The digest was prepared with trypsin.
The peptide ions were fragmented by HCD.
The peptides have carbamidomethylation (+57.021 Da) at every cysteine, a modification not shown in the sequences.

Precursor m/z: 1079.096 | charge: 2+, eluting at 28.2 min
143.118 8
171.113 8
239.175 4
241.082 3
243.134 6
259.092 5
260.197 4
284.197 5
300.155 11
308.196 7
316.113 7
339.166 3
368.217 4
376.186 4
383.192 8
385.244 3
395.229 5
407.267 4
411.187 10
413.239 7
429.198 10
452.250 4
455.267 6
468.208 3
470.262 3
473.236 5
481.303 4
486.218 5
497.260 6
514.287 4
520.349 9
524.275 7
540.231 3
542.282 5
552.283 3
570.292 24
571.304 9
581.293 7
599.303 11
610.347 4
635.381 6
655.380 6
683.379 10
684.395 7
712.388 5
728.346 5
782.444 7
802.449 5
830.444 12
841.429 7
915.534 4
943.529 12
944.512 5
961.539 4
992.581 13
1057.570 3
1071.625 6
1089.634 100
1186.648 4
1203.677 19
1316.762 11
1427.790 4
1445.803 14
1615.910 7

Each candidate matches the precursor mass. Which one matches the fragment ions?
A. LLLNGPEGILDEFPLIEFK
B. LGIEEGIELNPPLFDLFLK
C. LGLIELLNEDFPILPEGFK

Choose B, LGIEEGIELNPPLFDLFLK.

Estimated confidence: 99%
Assignments: 143.118 -> a2, 171.113 -> b2, 241.082 -> internal-EE-18, 243.134 -> internal-IE, 259.092 -> internal-EE, 260.197 -> y2, 284.197 -> b3, 300.155 -> internal-GIE, 308.196 -> internal-PPL, 316.113 -> internal-EEG, 376.186 -> internal-LFD, 385.244 -> a4, 395.229 -> b4-18, 407.267 -> y3, 413.239 -> b4, 429.198 -> internal-GIEE, 455.267 -> internal-PPLF, 470.262 -> internal-IELN, 473.236 -> internal-PLFD, 514.287 -> a5, 520.349 -> y4, 524.275 -> b5-18, 542.282 -> b5, 570.292 -> internal-PPLFD, 581.293 -> b6-18, 599.303 -> b6, 635.381 -> y5, 683.379 -> internal-PPLFDL, 684.395 -> a7, 712.388 -> b7, 782.444 -> y6, 841.429 -> b8, 992.581 -> y8, 1071.625 -> y9-18, 1089.634 -> y9, 1186.648 -> y10-17, 1203.677 -> y10, 1316.762 -> y11, 1427.790 -> y12-18, 1445.803 -> y12, 1615.910 -> y14